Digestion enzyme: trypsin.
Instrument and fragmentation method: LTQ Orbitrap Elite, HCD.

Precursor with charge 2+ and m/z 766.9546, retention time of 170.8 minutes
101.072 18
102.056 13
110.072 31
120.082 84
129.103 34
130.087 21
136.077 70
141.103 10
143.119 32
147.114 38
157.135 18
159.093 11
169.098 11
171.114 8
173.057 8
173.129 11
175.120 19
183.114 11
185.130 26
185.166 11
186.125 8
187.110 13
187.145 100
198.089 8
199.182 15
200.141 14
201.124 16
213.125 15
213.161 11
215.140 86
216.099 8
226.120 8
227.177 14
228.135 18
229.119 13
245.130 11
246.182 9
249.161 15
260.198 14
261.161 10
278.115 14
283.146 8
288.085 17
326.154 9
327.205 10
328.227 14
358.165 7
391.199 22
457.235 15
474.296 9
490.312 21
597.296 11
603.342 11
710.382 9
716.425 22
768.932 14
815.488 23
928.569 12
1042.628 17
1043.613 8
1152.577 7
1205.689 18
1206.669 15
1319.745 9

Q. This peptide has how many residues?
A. 13 residues.

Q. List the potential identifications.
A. TLLYNLVIEDVLK
Probability: 0.99

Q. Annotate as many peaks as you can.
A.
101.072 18 unknown
102.056 13 immonium E
110.072 31 unknown
120.082 84 unknown
129.103 34 y1-H2O
130.087 21 y1-NH3
136.077 70 immonium Y
141.103 10 unknown
143.119 32 unknown
147.114 38 y1
157.135 18 unknown
159.093 11 unknown
169.098 11 unknown
171.114 8 unknown
173.057 8 unknown
173.129 11 unknown
175.120 19 unknown
183.114 11 unknown
185.130 26 unknown
185.166 11 unknown
186.125 8 unknown
187.110 13 unknown
187.145 100 a2
198.089 8 unknown
199.182 15 unknown
200.141 14 unknown
201.124 16 unknown
213.125 15 unknown
213.161 11 unknown
215.140 86 b2
216.099 8 unknown
226.120 8 unknown
227.177 14 unknown
228.135 18 unknown
229.119 13 unknown
245.130 11 unknown
246.182 9 unknown
249.161 15 unknown
260.198 14 y2
261.161 10 unknown
278.115 14 unknown
283.146 8 unknown
288.085 17 unknown
326.154 9 unknown
327.205 10 int NLV
328.227 14 b3
358.165 7 int IED
391.199 22 int LYN
457.235 15 int VIED
474.296 9 y4
490.312 21 unknown
597.296 11 unknown
603.342 11 y5
710.382 9 unknown
716.425 22 y6
768.932 14 unknown
815.488 23 y7
928.569 12 y8
1042.628 17 y9
1043.613 8 unknown
1152.577 7 unknown
1205.689 18 y10
1206.669 15 unknown
1319.745 9 unknown